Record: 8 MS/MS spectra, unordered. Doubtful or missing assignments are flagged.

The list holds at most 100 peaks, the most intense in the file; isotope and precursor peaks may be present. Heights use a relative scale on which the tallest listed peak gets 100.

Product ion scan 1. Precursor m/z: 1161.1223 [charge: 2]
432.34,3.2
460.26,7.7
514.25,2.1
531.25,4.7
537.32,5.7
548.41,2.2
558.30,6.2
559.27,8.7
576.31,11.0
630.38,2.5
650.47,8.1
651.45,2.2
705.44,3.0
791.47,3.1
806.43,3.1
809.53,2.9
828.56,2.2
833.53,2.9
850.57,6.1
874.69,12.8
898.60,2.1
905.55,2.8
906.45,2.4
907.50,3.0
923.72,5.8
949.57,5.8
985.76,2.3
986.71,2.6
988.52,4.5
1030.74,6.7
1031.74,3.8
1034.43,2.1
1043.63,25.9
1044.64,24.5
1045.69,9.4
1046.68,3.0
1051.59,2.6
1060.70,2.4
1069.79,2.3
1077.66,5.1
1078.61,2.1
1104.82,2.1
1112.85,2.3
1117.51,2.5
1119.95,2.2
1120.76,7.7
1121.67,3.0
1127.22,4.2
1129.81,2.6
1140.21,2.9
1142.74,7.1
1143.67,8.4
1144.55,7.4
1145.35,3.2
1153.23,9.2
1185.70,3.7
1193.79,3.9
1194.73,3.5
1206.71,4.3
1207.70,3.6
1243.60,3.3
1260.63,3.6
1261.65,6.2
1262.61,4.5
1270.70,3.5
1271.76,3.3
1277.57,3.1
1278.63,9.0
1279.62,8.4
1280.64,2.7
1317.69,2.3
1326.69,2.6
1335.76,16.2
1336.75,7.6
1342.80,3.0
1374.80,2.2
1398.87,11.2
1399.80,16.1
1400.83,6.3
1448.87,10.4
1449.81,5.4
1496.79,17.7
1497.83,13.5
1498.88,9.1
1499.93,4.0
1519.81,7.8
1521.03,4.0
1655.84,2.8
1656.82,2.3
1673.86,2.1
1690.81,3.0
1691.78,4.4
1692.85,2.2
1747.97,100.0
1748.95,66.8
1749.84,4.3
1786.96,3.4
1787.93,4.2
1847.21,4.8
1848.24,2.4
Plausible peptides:
#1 NFYGGN(deam)GIVGAQVPLGAGIAFGLK | probable, 85%
Assigned peaks:
1043.63: y11+
1398.87: y15+
1278.63: b13+
1279.62: b13+ isotope
1142.74: y12+
1261.65: b13-NH3+
1262.61: b13-NH3+ isotope
1787.93: b19+ isotope
1260.63: b13-H2O+
1270.70: y13+
1786.96: b19+
1271.76: y13+ isotope
806.43: b8-H2O+
705.44: y7+
833.53: y9+
905.55: b9-H2O+
1655.84: b18-H2O+
1051.59: b11+
630.38: y6-H2O+
1673.86: b18+
1034.43: b11-NH3+

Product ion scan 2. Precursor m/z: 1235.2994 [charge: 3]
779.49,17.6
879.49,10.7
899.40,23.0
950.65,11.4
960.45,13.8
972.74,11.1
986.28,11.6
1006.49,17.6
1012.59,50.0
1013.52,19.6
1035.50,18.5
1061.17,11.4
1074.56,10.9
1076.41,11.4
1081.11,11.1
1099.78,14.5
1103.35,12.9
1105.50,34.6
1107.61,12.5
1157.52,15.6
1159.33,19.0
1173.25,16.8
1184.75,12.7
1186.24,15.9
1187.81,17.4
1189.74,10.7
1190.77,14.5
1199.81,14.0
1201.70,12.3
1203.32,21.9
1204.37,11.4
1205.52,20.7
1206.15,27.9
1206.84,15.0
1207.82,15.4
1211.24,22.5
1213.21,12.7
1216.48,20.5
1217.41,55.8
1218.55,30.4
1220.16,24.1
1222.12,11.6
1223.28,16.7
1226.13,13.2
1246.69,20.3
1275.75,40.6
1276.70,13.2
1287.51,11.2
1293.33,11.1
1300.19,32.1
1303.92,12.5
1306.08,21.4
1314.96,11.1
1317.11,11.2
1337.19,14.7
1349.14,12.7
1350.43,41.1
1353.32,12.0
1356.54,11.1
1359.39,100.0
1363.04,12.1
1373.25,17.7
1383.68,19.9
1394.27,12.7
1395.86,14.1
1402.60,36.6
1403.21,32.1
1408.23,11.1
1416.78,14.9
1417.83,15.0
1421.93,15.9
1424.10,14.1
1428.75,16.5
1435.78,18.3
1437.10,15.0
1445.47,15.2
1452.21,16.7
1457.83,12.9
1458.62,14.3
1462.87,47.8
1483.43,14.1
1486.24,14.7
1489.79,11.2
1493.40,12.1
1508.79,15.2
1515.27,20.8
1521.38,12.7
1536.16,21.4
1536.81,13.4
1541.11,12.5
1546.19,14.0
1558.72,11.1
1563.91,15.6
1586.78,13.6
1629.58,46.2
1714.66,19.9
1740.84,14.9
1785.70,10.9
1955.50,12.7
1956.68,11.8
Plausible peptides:
#1 EGSVSIVGAVSPPGGDFSDPVTSATLGIVQVFWGLEK via the M+1 peak | probable, 90%
Assigned peaks:
1359.39: y26++
1462.87: b31++
1629.58: b33++
1275.75: y11+
1402.60: y27++
1105.50: y9+
899.40: b10+
1536.16: b32++
1205.52: y22++ or b26-H2O++
779.49: y6+
1006.49: y8+
1452.21: y28++
1276.70: y11+ isotope
1349.14: b29++
1107.61: b24++
1489.79: y13+

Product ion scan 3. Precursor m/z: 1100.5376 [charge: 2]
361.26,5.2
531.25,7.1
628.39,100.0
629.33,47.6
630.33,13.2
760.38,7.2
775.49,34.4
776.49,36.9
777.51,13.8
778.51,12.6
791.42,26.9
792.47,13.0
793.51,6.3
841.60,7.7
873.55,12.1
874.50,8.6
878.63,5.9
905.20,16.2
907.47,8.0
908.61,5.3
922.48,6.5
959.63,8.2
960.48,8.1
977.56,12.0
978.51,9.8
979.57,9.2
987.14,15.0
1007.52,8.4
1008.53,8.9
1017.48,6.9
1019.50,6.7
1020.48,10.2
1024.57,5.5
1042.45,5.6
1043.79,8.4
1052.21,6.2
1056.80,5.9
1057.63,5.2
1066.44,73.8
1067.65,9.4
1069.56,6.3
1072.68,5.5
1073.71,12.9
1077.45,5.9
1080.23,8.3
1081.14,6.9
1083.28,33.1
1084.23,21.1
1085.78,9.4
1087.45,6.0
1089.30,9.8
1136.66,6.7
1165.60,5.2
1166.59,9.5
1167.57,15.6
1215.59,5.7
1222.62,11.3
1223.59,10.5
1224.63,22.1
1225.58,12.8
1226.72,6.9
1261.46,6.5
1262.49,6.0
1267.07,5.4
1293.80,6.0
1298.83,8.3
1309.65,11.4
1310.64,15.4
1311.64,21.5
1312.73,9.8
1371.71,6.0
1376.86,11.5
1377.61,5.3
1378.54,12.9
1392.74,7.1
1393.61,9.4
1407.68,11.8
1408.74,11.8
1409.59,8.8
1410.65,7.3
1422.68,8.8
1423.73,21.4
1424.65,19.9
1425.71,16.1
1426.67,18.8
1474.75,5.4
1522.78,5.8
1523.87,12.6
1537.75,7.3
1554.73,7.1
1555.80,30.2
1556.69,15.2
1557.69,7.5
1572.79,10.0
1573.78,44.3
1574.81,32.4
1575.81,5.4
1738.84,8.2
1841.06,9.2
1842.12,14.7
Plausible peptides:
#1 DLYAN(deam)TVLSGGTTMFPGIADR | likely, 80%
Assigned peaks:
628.39: y6+
629.33: y6+ isotope
775.49: y7+
1555.80: b15-NH3+
905.20: y18++
1556.69: b15-NH3+ isotope
873.55: b8-H2O+
1407.68: b14-H2O+
1408.74: b14-H2O+ isotope
1309.65: y13+
1222.62: y12+
1223.59: y12+ isotope
1572.79: b15+
1422.68: y14+
1007.52: y9+
760.38: b7-H2O+
531.25: y5+
1554.73: b15-H2O+
1017.48: b10-H2O+
361.26: y3+

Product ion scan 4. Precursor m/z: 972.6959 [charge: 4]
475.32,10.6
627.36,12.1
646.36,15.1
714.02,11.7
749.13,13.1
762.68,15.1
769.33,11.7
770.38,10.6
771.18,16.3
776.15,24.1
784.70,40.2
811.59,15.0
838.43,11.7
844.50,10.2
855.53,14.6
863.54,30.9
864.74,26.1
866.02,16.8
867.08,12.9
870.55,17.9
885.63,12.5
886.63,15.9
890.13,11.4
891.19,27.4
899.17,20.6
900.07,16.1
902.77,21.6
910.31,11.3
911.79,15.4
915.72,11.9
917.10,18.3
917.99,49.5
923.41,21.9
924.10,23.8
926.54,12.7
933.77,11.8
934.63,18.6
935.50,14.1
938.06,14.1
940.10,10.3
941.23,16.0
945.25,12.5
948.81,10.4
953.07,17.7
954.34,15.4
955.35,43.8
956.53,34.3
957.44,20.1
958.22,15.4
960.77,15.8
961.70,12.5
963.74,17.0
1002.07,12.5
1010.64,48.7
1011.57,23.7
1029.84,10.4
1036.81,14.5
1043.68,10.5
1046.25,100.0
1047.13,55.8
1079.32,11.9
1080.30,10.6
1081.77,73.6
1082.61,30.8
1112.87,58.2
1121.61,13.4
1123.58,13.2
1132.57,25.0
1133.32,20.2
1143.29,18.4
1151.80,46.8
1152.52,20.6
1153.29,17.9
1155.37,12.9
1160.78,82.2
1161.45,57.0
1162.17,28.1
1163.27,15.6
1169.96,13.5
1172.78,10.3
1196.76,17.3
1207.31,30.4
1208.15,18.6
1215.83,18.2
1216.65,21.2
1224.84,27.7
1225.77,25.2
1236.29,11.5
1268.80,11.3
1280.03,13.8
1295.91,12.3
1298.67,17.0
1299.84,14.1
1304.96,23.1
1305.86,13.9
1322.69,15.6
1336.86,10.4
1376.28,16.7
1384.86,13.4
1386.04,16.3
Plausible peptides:
#1 IHYISDNIYC(cam)C(cam)GAGTAADTEMTTQMISSQLELHR via the M+1 peak | possible, 55%
#2 IHYISDN(deam)IYC(cam)C(cam)GAGTAADTEMTTQMISSQLELHR | unlikely, 15%
#3 IHYISDNIYC(cam)C(cam)GAGTAADTEMTTQ(deam)MISSQLELHR | unlikely, 5%
The 1 Da shift has two readings: isotope or deamidation.
Assigned peaks, taking the likeliest candidate:
1046.25: y18++
1160.78: y21++
1081.77: y19++
1010.64: y17++
784.70: b13++
863.54: b15++
1224.84: y23++
934.63: b17++
1384.86: y25++
1172.78: b21++

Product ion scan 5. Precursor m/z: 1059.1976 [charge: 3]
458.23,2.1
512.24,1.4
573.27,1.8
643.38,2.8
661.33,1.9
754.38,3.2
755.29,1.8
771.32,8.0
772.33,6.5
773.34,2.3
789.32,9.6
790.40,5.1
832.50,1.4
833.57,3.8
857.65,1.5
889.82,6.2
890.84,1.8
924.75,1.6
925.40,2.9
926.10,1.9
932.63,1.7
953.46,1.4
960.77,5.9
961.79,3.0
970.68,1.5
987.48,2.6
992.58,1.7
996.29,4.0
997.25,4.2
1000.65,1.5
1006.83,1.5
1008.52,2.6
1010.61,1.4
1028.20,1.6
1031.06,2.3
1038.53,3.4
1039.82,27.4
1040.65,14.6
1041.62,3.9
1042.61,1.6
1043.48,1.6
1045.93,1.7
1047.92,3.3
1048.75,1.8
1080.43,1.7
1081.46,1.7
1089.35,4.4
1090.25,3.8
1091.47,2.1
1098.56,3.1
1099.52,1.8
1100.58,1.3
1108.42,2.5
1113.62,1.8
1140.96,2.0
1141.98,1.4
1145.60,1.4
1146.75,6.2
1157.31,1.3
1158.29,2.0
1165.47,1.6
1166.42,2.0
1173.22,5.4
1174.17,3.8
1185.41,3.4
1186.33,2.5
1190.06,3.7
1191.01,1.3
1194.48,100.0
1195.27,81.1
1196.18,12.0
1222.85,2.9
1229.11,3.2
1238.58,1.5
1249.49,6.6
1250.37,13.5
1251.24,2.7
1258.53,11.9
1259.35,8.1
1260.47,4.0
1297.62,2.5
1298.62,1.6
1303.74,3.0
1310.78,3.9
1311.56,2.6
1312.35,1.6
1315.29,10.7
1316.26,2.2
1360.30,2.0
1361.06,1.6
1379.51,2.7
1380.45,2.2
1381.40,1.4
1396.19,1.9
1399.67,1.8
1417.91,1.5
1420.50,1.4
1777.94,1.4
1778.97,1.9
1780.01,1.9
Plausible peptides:
#1 TDN(deam)SELQPLVSAAAPAAAAVVTQDDHGSPTIK | possible, 45%
#2 TDNSELQ(deam)PLVSAAAPAAAAVVTQDDHGSPTIK | unlikely, 35%
Localization is not certain.
Assigned peaks, taking the likeliest candidate:
1194.48: y25++
1039.82: y22++
1258.53: y26++
789.32: b7+
771.32: b7-H2O+
960.77: y20++
790.40: b7+ isotope
1089.35: y23++
996.29: y21++
1098.56: b10+
643.38: b6-H2O+
1297.62: y12+
458.23: y4+
1099.52: b10+ isotope
1298.62: y12+ isotope

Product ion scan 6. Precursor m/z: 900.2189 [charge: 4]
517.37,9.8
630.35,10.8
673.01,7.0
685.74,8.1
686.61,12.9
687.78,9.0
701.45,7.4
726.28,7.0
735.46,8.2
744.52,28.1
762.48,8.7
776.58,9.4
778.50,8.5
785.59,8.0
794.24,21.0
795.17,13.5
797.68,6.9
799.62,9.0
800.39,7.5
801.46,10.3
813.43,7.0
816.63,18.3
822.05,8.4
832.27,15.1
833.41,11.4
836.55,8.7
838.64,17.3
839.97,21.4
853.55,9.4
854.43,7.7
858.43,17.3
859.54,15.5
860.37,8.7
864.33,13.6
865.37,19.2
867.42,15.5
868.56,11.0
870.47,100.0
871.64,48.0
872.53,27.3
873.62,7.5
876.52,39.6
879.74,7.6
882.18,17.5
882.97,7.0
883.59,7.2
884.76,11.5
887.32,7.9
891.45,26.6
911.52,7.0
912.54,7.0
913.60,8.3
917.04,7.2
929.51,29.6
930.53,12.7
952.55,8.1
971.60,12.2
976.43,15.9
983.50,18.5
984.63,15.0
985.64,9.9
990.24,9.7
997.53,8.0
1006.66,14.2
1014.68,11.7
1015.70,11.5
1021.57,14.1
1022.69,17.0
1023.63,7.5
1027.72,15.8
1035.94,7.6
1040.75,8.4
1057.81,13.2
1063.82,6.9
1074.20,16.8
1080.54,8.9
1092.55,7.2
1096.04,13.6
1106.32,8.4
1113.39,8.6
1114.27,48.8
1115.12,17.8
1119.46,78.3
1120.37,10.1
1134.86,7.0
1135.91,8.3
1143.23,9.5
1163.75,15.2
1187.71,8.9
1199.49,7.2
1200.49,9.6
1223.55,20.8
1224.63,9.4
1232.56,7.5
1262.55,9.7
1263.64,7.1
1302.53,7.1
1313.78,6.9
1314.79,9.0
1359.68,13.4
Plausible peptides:
#1 IKADKDNHVLHVTDTGIGMTHNDLINNLGTIAR via the M+1 peak | possible, 45%
#2 IKADKDNHVLHVTDTGIGMTHN(deam)DLINNLGTIAR | unlikely, 30%
#3 IKADKDNHVLHVTDTGIGMTHNDLIN(deam)NLGTIAR | unlikely, 10%
Assigned peaks, taking the likeliest candidate:
870.47: y16++
1119.46: y31+++
1114.27: y21++
876.52: b24+++
929.51: b17++
744.52: y7+
858.43: y8+
1074.20: b20++
1163.75: y22++
1021.57: b9+
971.60: y9+
1014.68: b19-H2O++ or y28+++
630.35: y6+
517.37: y5+
785.59: b7+
1063.82: y20++

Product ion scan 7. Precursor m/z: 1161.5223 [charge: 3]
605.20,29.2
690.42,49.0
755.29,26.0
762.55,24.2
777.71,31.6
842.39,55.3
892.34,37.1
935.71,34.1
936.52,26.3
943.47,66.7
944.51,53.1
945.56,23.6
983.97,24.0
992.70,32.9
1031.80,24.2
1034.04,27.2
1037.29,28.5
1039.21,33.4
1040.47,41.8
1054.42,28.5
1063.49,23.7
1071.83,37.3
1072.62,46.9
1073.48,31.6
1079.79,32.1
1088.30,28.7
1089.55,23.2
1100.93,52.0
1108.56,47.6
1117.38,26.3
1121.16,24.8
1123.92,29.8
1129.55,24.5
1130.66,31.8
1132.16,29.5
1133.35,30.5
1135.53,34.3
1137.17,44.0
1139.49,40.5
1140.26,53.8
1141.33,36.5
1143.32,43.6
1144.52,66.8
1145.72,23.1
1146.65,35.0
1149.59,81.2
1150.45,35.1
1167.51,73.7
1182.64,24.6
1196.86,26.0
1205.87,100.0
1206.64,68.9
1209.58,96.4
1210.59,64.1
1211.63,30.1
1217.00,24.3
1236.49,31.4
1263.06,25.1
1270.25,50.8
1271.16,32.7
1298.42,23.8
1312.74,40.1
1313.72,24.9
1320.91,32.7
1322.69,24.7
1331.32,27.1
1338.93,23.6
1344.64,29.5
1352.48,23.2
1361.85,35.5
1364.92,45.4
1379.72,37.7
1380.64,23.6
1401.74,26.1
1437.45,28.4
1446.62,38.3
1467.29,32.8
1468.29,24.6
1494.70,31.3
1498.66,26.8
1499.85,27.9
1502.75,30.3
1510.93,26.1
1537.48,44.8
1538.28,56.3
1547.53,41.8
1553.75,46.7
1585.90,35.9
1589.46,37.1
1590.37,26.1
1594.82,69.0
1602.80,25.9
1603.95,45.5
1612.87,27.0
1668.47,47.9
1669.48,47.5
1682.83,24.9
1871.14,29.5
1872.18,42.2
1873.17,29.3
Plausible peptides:
#1 FRC(cam)PEAMFQPSFLGMESSGIHETSYNSIMK via the M+1 peak | possible, 55%
#2 FRC(cam)PEAMFQ(deam)PSFLGMESSGIHETSYNSIMK | unlikely, 15%
The 1 Da shift has two readings: isotope or deamidation.
Assigned peaks, taking the likeliest candidate:
1205.87: b21++
1209.58: y10+
1167.51: b9+
943.47: y8+
1210.59: y10+ isotope
842.39: y7+
1270.25: b22++
690.42: b5+ or y12++
1668.47: b29++
1072.62: y9+
1553.75: y14+
1137.17: b20++
1379.72: y12+
892.34: b7+
992.70: y18++
1320.91: b23++
1073.48: y9+ isotope
1502.75: b26++
605.20: y10++ or y16+++
1499.85: b12+ isotope
1498.66: b12+
755.29: y6+
1602.80: b28++
1682.83: y15+
1322.69: y11+
1380.64: y12+ isotope

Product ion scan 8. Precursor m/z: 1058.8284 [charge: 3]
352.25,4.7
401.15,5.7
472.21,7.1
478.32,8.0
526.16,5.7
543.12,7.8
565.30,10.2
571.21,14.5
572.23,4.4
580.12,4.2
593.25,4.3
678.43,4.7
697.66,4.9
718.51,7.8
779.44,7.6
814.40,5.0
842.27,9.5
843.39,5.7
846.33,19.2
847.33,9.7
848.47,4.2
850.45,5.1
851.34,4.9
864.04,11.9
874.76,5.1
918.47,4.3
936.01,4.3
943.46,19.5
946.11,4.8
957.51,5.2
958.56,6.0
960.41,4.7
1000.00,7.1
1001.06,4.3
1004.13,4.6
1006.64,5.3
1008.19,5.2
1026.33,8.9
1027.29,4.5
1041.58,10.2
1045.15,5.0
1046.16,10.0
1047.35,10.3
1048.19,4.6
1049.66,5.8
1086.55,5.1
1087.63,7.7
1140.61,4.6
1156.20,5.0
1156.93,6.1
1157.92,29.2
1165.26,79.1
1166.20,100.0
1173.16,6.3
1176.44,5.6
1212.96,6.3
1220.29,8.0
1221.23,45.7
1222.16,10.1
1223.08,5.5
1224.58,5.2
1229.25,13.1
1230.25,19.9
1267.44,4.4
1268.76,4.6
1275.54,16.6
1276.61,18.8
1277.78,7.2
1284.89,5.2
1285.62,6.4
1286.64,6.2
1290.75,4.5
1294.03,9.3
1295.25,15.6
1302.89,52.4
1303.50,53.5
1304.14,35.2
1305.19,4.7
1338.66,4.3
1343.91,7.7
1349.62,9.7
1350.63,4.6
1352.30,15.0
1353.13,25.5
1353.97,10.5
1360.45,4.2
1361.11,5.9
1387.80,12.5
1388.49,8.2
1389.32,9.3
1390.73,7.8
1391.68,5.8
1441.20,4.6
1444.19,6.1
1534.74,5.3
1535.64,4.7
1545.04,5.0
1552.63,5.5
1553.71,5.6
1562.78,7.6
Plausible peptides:
#1 C(pam)PEAVFQPSFLGMESSGIHETTYNSIMK | unlikely, 35%
Assigned peaks:
1165.26: y21++
1302.89: y23++
943.46: b8+
846.33: b7+
1352.30: y24++
571.21: b5+
1229.25: y22++
1387.80: y25++
847.33: b7+ isotope
1294.03: y23-NH3++ or y23-H2O++
478.32: y4+
472.21: b4+
401.15: b3+
957.51: y8+
1086.55: y9+
1045.15: b19++
1290.75: b11+
572.23: b5+ isotope

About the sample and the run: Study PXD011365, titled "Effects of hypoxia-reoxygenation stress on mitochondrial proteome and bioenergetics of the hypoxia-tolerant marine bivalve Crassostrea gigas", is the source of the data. The biological source of the sample is Magallana gigas. Digest: trypsin. The fragment scans are low resolution (about ±0.5 m/z).